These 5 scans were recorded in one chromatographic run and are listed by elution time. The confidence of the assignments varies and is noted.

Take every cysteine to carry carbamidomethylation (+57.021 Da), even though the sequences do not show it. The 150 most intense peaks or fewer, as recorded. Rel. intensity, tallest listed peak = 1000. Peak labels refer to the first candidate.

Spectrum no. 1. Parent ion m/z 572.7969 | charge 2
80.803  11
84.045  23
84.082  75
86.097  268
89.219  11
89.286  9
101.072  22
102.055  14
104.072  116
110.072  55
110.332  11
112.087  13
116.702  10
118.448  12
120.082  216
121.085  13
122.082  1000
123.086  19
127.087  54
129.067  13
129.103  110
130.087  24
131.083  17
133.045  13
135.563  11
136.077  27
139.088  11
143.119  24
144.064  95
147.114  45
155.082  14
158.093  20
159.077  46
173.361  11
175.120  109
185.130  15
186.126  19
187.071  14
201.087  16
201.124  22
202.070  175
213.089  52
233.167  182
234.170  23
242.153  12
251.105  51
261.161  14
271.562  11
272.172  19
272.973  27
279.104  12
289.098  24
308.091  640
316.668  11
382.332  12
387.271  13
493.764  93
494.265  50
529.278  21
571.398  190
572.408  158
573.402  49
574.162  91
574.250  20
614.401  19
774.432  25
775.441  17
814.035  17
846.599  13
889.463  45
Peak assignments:
175.120	y1
387.271	y3
614.401	y5
774.432	y6
889.463	y7
493.764	y8^2
159.077	b2
158.093	y1-NH3
131.083	a2
84.045	immonium Q-NH3
86.097	immonium L/I
101.072	immonium Q
112.087	immonium R-NH3
133.045	immonium C(cam)
494.265	y8^2+i
775.441	y6+i
Candidate: ASPDCQVLVR - 90%
PTMs: only the fixed ones | Calculated monoisotopic mass: 1143.5706 Da | Share of listed intensity explained: 17% | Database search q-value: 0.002 | Neutral mass: 1143.579 Da

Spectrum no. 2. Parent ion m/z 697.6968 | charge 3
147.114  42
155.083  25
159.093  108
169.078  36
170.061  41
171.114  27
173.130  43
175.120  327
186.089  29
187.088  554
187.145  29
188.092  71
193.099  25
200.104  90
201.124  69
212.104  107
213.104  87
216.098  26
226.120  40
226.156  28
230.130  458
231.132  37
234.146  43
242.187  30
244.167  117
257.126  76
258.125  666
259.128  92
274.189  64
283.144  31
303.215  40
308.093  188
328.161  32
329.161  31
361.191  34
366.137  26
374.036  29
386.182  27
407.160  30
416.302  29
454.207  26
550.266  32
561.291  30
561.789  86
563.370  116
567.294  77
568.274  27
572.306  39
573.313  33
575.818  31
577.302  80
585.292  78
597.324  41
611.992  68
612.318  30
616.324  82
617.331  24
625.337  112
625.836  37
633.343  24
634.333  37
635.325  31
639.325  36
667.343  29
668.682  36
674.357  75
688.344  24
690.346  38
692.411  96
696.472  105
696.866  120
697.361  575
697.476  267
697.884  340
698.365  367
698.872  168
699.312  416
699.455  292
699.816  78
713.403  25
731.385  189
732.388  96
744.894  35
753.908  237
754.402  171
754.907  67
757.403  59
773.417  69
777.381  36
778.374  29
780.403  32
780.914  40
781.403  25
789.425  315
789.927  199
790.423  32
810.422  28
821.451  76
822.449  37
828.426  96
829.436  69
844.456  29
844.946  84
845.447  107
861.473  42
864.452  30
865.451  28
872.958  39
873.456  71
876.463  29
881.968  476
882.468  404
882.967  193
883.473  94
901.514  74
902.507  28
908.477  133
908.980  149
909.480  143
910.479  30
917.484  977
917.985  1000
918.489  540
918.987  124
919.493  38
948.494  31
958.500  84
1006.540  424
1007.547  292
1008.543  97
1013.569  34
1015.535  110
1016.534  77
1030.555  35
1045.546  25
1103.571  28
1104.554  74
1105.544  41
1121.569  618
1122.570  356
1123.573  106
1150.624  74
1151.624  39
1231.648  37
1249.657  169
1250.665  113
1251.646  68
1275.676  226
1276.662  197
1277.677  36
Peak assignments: no ion series assigned
Candidate: not identified
Neutral mass: 2090.069 Da

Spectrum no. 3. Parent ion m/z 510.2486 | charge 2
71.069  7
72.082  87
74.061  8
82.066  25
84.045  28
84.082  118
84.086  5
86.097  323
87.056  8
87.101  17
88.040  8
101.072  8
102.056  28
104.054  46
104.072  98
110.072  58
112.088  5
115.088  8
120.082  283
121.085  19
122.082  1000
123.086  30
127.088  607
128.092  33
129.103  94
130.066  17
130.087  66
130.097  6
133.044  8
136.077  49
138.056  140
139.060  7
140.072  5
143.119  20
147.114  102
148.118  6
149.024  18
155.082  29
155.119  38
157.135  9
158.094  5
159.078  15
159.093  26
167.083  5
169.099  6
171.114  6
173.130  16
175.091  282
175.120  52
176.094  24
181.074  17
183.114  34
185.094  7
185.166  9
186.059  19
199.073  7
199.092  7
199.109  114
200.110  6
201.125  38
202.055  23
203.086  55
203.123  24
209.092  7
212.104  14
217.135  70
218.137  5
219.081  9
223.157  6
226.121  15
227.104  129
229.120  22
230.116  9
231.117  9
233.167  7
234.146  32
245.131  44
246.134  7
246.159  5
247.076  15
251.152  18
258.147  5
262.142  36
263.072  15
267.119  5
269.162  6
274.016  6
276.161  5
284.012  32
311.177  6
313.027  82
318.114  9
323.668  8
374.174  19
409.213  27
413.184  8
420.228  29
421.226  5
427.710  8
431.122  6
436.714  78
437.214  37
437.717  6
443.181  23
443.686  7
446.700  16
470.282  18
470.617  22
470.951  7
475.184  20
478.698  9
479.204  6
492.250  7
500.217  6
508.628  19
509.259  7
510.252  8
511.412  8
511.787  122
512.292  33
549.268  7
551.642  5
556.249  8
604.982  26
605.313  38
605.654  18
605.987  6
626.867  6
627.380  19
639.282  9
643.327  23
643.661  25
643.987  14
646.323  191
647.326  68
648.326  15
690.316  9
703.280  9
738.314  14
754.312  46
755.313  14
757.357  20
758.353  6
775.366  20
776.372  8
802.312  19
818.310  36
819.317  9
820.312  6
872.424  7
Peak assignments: no ion series assigned
Candidate: not identified
Neutral mass: 1018.483 Da

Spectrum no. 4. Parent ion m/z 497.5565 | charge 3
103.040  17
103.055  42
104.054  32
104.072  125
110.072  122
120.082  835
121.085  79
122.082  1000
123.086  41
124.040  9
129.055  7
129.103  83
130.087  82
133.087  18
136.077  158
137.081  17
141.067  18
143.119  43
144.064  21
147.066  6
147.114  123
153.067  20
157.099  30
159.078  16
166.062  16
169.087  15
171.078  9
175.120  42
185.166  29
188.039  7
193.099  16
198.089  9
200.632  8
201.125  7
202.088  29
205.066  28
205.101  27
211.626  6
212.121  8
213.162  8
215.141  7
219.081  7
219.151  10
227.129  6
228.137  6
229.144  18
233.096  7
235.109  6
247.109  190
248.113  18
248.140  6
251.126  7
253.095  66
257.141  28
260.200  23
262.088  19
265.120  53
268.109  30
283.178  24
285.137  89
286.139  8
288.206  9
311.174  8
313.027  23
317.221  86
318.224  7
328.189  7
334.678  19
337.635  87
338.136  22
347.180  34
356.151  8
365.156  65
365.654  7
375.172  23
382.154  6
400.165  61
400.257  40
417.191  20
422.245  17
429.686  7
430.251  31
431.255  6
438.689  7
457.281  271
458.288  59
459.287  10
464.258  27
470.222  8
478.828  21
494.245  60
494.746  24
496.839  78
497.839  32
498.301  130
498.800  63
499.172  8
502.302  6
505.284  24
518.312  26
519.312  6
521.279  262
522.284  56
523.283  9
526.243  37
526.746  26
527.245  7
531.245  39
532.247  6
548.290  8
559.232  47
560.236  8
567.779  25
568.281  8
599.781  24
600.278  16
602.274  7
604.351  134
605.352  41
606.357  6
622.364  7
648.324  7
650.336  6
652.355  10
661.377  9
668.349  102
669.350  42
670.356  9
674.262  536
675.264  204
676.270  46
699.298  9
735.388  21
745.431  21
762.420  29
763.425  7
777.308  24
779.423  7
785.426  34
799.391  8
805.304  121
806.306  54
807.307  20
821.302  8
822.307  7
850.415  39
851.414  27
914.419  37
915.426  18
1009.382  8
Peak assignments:
147.114	y1
260.200	y2
317.221	y3
464.258	y4
521.279	y5
668.349	y6
334.678	y6^2
799.391	y7
914.419	y8
526.243	y9^2
599.781	y10^2
129.103	y1-H2O
130.087	y1-NH3
400.257	y4-CH4SO
457.281	y5-CH4SO
604.351	y6-CH4SO
735.388	y7-CH4SO
850.415	y8-CH4SO
494.245	y9-CH4SO^2
567.779	y10-CH4SO^2
559.232	b4-H2O
674.262	b5-H2O
337.635	b5-H2O^2
805.304	b6-H2O
265.120	a2
205.066	internal GM[+15.9949]
205.101	internal FG
253.095	internal HD
257.141	internal FH-CO
262.088	internal GM[+15.9949]G
285.137	internal FH
375.172	internal GM[+15.9949]GI
400.165	internal FHD
104.054	immonium M
110.072	immonium H
120.082	immonium F
136.077	immonium Y
121.085	immonium F+i
137.081	immonium Y+i
286.139	internal FH+i
318.224	y3+i
338.136	b5-H2O^2+i
458.288	y5-CH4SO+i
459.287	y5-CH4SO+2i
494.746	y9-CH4SO^2+i
522.284	y5+i
523.283	y5+2i
526.746	y9^2+i
527.245	y9^2+2i
560.236	b4-H2O+i
568.281	y10-CH4SO^2+i
600.278	y10^2+i
605.352	y6-CH4SO+i
606.357	y6-CH4SO+2i
669.350	y6+i
670.356	y6+2i
675.264	b5-H2O+i
676.270	b5-H2O+2i
806.306	b6-H2O+i
807.307	b6-H2O+2i
851.414	y8-CH4SO+i
915.426	y8+i
Candidate: EYFHDMFGM[+15.9949]GIK - 99%
PTMs: oxidation on M9 | Calculated monoisotopic mass: 1489.6370 Da | Share of listed intensity explained: 62% | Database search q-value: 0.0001 | Neutral mass: 1489.648 Da

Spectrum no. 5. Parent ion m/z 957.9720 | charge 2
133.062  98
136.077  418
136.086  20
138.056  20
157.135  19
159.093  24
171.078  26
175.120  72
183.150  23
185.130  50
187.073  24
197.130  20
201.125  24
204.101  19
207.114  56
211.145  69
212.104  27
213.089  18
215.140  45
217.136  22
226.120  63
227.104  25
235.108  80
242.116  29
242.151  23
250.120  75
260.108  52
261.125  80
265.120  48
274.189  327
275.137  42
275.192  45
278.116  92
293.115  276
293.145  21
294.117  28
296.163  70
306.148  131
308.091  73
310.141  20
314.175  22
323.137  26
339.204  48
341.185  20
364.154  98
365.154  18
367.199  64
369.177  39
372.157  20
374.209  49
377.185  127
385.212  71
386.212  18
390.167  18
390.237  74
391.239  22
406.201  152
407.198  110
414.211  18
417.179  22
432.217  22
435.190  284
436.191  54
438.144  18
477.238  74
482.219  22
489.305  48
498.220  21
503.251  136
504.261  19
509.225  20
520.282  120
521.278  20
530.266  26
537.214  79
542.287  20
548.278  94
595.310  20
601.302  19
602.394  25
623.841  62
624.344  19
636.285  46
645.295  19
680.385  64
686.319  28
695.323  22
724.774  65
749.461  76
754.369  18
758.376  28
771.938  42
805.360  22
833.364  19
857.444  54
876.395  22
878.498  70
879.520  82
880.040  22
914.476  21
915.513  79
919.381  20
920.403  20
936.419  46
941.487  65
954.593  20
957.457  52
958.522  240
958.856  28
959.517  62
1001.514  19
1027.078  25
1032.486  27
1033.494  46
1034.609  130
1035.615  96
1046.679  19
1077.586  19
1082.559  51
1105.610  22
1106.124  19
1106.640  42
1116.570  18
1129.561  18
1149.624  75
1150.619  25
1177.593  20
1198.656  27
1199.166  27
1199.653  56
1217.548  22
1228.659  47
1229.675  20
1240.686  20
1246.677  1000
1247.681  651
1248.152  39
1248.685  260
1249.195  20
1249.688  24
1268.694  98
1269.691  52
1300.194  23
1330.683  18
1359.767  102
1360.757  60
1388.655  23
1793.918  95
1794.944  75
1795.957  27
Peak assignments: no ion series assigned
Candidate: none found
Neutral mass: 1913.929 Da

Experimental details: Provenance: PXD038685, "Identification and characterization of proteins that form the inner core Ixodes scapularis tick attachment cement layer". Species in the dataset: Ixodes scapularis and Oryctolagus cuniculus. Sample details: extract: urea protein extract, trypsin digest. Protease used: trypsin. Spectra were acquired on Q Exactive HF.